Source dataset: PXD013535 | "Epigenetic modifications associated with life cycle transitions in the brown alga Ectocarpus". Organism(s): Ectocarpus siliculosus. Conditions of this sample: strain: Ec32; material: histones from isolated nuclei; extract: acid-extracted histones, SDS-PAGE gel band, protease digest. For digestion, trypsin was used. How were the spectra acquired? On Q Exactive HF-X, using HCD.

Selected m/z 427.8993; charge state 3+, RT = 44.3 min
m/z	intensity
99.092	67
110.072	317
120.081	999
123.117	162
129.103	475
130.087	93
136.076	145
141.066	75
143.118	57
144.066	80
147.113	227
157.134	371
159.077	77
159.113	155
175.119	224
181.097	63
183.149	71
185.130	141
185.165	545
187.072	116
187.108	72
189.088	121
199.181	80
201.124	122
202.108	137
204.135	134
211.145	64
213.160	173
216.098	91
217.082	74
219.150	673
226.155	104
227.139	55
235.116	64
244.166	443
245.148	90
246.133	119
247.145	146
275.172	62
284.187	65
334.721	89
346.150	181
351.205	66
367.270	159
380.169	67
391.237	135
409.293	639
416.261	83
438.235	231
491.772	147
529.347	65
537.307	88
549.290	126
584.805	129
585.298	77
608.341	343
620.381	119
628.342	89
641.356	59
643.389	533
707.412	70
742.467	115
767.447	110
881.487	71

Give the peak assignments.
- 147.11: y1 +K
- 244.17: y2 +P
- 391.24: y3 +F
- 620.38: y5 +TK
- 767.45: y6 +F
- 881.49: y7 +N
- 491.77: y8^2 +T
- 549.29: y9^2 +D
- 584.81: y10^2 +A
- 185.13: b2 +LA
- 129.10: y1-H2O
- 130.09: y1-NH3
- 226.16: y2-H2O
- 227.14: y2-NH3
- 157.13: a2
- 120.08: F immonium

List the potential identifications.
LADTNFTKFPK
Certainty: very high, 99%

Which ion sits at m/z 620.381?
m/z: 620.381 | Ion: y5 | Description: the last 5 residues (TKFPK), charge 1+